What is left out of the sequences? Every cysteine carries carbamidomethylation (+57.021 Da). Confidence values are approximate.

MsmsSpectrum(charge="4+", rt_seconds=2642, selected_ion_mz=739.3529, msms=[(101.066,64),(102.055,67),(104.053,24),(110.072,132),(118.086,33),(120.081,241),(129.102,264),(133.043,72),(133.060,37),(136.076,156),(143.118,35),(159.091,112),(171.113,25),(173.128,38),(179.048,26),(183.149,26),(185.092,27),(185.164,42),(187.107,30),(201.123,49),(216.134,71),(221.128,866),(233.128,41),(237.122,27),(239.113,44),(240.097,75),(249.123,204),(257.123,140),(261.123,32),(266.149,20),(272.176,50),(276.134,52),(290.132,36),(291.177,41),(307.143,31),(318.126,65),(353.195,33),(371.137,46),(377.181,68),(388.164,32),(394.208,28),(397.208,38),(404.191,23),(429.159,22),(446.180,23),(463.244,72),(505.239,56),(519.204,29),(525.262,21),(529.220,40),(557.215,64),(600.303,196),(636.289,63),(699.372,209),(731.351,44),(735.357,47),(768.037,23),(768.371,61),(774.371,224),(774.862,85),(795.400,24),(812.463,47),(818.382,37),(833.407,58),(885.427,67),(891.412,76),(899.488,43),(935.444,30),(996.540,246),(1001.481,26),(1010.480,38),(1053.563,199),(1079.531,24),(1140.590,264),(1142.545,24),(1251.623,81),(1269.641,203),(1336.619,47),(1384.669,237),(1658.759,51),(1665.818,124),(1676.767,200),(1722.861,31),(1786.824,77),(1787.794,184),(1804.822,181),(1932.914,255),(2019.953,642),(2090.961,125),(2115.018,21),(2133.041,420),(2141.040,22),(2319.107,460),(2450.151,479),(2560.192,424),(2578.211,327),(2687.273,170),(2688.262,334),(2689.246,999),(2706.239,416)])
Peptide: TFQQMWISKQEYDESGPSIVHRKC
Conf.: almost certain
Modifications: only the fixed ones
Elemental formula: C129H196N36O40S2
Theoretical neutral mass: 2953.3851 Da
Precursor mass error: -0.9 ppm
Cleavages seen: 22 of 23
Neutral mass: 2953.382 Da
Residues whose order the peaks leave open: T1-F2
Fragment matches: 2689.246 y22-17 | 221.128 a2 | 2019.953 y17 | 2450.151 y20 | 2319.107 y19 | 2560.192 y21-18 | 2133.041 y18 | 2688.262 y22-18 | 2578.211 y21 | 1140.590 y10 | 1932.914 y16 | 996.540 y8 | 120.081 immonium F | 1384.669 y12 | 774.371 y13(2+) | 699.372 y5 | 249.123 b2 | 1269.641 y11 | 1676.767 y14 | 1053.563 y9 | 600.303 y4 | 1787.794 y15-17 | 1804.822 y15 | 136.076 immonium Y | 257.123 int(QQ) | 110.072 immonium H | 159.091 immonium W | 1251.623 y11-18 | 1786.824 y15-18 | 463.244 y3 | 133.043 immonium C(cam) | 216.134 int(SK) | 377.181 b3 | 102.055 immonium E | 318.126 int(MW) | 505.239 b4 | 276.134 int(FQ) | 1658.759 y14-18 | 201.123 int(IS) | 812.463 y6 | 899.488 y7 | 173.128 int(IS-28) | 1010.480 y17(2+) | 290.132 int(MW-28) | 388.164 int(QQM) | 307.143 y2 | 935.444 b7 | 185.092 int(PS) | 1001.481 y17-18(2+) | 179.048 y1 | 104.053 immonium M | 404.191 int(FQQ) | 2115.018 y18-18

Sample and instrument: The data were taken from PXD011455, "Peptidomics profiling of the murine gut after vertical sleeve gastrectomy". The sample was prepared from Mus musculus. Sample details: extract: 80% acetonitrile supernatant, HLB solid phase extraction, reduced and alkylated peptides. The peptides were analyzed without enzymatic digestion. Instrument for these spectra: Q Exactive.